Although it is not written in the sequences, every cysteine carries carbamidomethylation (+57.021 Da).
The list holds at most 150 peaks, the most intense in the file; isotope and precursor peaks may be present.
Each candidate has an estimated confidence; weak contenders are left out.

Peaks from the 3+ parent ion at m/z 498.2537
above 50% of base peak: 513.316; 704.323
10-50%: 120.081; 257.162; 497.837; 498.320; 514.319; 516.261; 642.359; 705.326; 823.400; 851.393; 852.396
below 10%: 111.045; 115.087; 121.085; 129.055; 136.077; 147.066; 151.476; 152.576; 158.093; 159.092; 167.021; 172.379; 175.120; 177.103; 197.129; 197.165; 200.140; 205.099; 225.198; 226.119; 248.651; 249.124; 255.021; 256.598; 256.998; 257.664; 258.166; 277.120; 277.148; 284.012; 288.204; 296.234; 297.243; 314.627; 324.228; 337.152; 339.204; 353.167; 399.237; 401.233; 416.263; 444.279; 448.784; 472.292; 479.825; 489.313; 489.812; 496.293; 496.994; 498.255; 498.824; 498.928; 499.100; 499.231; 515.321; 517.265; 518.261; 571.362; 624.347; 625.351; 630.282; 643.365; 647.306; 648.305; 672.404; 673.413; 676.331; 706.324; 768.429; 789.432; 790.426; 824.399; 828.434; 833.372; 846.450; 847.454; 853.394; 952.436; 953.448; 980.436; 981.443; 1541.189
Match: RMLDMGFEPQIR [very high, 99%]
Elemental formula: C64H105N19O18S2
Theoretical neutral mass: 1491.7326 Da
Mass error: +4.4 ppm
Backbone bonds with an ion: 9 of 11
Measured neutral mass: 1491.739 Da
Residues whose order the peaks leave open: R1-L3
Labelled peaks: imm. F (120.081) | imm. F isotope (121.085) | y1-17 (158.093) | y1 (175.120) | internal GF-28 (177.103) | internal GF (205.099) | internal PQ (226.119) | y4-17^2+ (248.651) | internal FE-28 (249.124) | y4^2+ (257.162) | y4^2+ isotope (257.664) | y4^2+ 2nd isotope (258.166) | internal FE (277.120) | y2 (288.204) | internal PQI (339.204) | y3-17 (399.237) | b3 (401.233) | y3 (416.263) | y4-17 (496.293) | p^3+ (498.255) | y4 (513.316) | y4 isotope (514.319) | y4 2nd isotope (515.321) | b4 (516.261) | b4 isotope (517.265) | y5-18 (624.347) | y5-18 isotope (625.351) | b5-17 (630.282) | y5 (642.359) | y5 isotope (643.365) | b5 (647.306) | b5 isotope (648.305) | a6 (676.331) | b6 (704.323) | b6 isotope (705.326) | b6 2nd isotope (706.324) | y6 (789.432) | a7 (823.400) | a7 isotope (824.399) | y7-18 (828.434) | y7 (846.450) | y7 isotope (847.454) | b7 (851.393) | b7 isotope (852.396) | b7 2nd isotope (853.394) | a8 (952.436) | b8 (980.436) | b8 isotope (981.443)

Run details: Sample from Homo sapiens. Which fragmentation method? HCD.